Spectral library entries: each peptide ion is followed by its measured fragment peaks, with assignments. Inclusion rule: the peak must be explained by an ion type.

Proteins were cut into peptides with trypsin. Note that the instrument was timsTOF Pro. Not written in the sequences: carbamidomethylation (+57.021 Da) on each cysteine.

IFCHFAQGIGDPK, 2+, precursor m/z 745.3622
244.1691 138 y2
261.1601 129 b2
285.1319 107 internal HF
298.0919 142 internal CH
359.1869 175 y3
416.2090 642 y4
421.1842 180 b3
535.2792 151 y10^2+
558.2457 493 b4
586.3104 172 y6
615.2739 418 b11-NH3^2+
615.2902 222 y11^2+
677.3144 144 a5
688.8187 529 y12^2+
697.3434 162 y7-NH3
705.3160 140 b5
776.3453 162 b6
785.4110 400 y8
932.4765 508 y9
961.4254 324 b8
1069.5326 155 y10
1074.5096 118 b9
1131.5406 146 b10
1246.5543 1000 b11
Estimated probability: 99%

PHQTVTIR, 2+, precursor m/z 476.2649
288.2000 43 y2
371.2339 46 y3-H2O
418.7428 109 y7-H2O^2+
427.7478 139 y7^2+
464.2251 55 b4
466.2379 55 internal HQTV
488.3158 93 y4
589.3603 375 y5
647.3193 46 b6-NH3
699.4019 255 y6-H2O
717.4180 1000 y6
854.4928 161 y7
Estimated probability: 95%